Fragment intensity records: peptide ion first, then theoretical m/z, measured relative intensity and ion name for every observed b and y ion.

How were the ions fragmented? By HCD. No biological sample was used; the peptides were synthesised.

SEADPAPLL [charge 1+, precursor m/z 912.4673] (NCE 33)
217.082 | 27 b2
245.186 | 14 y2
288.119 | 10 b3
342.239 | 100 y3
403.146 | 25 b4
413.276 | 7 y4
500.199 | 13 b5
510.329 | 16 y5
571.236 | 24 b6
668.289 | 2 b7
781.373 | 3 b8

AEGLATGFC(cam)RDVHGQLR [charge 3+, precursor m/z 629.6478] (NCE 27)
175.119 | 2 y1
201.087 | 24 b2
258.108 | 22 b3
305.675 | 4 y5^2
355.209 | 8 y6^2
371.193 | 7 b4
442.230 | 3 b5
473.283 | 4 y4
570.788 | 2 y9^2
600.299 | 7 b7
610.342 | 4 y5
644.322 | 4 y10^2
672.833 | 28 y11^2
707.830 | 2 b13^2
709.410 | 2 y6
723.357 | 50 y12^2
758.875 | 95 y13^2
815.418 | 11 y14^2
843.928 | 100 y15^2
908.450 | 5 y16^2
1178.526 | 3 b11
1277.594 | 1 b12

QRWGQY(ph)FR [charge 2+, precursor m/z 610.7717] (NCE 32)
175.119 | 53 y1
285.167 | 28 b2
322.187 | 13 y2
468.692 | 7 y6^2
471.246 | 10 b3
528.268 | 6 b4
546.742 | 14 y7^2
565.217 | 29 y3
656.326 | 10 b5
693.276 | 13 y4
750.297 | 100 y5
936.376 | 100 y6
1046.424 | 13 b7

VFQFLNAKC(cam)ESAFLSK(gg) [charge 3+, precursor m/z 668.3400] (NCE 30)
247.144 | 35 b2
261.156 | 60 y1
348.188 | 100 y2
375.203 | 24 b3
461.272 | 27 y3
522.271 | 5 b4
608.340 | 11 y4
679.377 | 4 y5
684.832 | 8 y11^2
741.375 | 11 y12^2
749.398 | 3 b6
766.409 | 5 y6
814.909 | 20 y13^2
820.435 | 3 b7
878.938 | 20 y14^2
895.452 | 6 y7
952.472 | 10 y15^2
1055.483 | 6 y8
1183.578 | 5 y9
1254.615 | 3 y10
1368.658 | 5 y11

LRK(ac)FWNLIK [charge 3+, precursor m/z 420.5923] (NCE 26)
147.113 | 47 y1
220.653 | 12 b3^2
244.166 | 2 y4^2
260.197 | 39 y2
270.192 | 14 b2
294.187 | 5 b4^2
337.205 | 4 y5^2
373.281 | 32 y3
387.227 | 38 b5^2
410.739 | 2 y6^2
440.298 | 51 b3
444.248 | 25 b6^2
487.324 | 92 y4
495.792 | 2 y7^2
500.790 | 15 b7^2
557.332 | 4 b8^2
573.843 | 30 y8^2
587.366 | 100 b4
673.403 | 56 y5
773.446 | 14 b5
820.472 | 5 y6
887.489 | 24 b6
1000.573 | 14 b7

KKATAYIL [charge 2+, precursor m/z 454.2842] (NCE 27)
132.102 | 50 y1
245.186 | 24 y2
257.197 | 5 b2
328.234 | 3 b3
332.195 | 21 b6^2
388.737 | 19 b7^2
429.282 | 4 b4
500.319 | 11 b5
663.382 | 100 b6
776.466 | 38 b7
779.466 | 1 y7

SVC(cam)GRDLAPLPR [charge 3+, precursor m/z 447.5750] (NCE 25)
187.108 | 8 b2
241.658 | 12 y4^2
272.172 | 5 y2
385.256 | 2 y3
394.690 | 1 b7^2
482.309 | 33 y4
497.793 | 11 y9^2
553.346 | 3 y5
577.809 | 100 y10^2
627.343 | 2 y11^2
675.288 | 2 b6
788.372 | 3 b7
859.409 | 5 b8

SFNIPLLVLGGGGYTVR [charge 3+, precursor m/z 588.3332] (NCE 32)
175.119 | 12 y1
235.108 | 7 b2
349.151 | 15 b3
375.235 | 4 y3
440.238 | 4 y9^2
462.235 | 11 b4
538.298 | 5 y4
559.287 | 3 b5
595.320 | 7 y5
651.382 | 3 y13^2
652.341 | 12 y6
672.372 | 12 b6
709.363 | 31 y7
766.384 | 100 y8
785.456 | 20 b7
879.468 | 29 y9
884.524 | 14 b8
978.537 | 11 y10
1091.621 | 3 y11
1301.758 | 2 y13

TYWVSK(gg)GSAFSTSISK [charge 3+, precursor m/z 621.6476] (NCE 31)
147.113 | 29 y1
234.145 | 33 y2
265.118 | 57 b2
347.229 | 8 y3
385.208 | 4 y7^2
434.261 | 19 y4
451.198 | 33 b3
535.309 | 22 y5
550.266 | 12 b4
613.822 | 27 y11^2
622.341 | 88 y6
657.338 | 91 y12^2
706.873 | 28 y13^2
769.409 | 56 y7
799.912 | 70 y14^2
840.446 | 31 y8
927.478 | 24 y9
984.500 | 100 y10
1226.638 | 7 y11
1313.670 | 31 y12
1412.738 | 5 y13